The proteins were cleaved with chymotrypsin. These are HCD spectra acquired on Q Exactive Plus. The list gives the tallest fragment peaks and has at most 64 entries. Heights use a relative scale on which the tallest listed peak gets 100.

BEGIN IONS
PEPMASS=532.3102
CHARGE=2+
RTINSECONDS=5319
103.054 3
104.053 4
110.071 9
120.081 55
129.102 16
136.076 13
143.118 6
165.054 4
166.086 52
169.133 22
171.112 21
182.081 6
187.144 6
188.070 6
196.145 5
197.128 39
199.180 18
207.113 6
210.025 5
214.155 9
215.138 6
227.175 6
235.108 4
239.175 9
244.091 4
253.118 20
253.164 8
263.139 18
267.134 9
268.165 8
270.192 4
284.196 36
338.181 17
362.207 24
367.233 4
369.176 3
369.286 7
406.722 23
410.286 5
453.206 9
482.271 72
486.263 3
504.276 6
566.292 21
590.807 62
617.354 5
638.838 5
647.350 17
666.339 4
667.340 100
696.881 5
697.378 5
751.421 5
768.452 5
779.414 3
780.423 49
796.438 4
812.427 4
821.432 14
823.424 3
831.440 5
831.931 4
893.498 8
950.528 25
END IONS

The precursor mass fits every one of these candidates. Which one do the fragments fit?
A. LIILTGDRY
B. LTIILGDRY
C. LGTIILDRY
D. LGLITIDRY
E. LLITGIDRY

It is D, LGLITIDRY.

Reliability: very high
Peak labels: Imm-Y = 136.08, a2 = 143.12, b2 = 171.11, y1 = 182.08, b3 = 284.20, y2 = 338.18, y3 = 453.21, int. TIDR = 486.26, y4 = 566.29, y5 = 667.34, y6 = 780.42, y8 = 950.53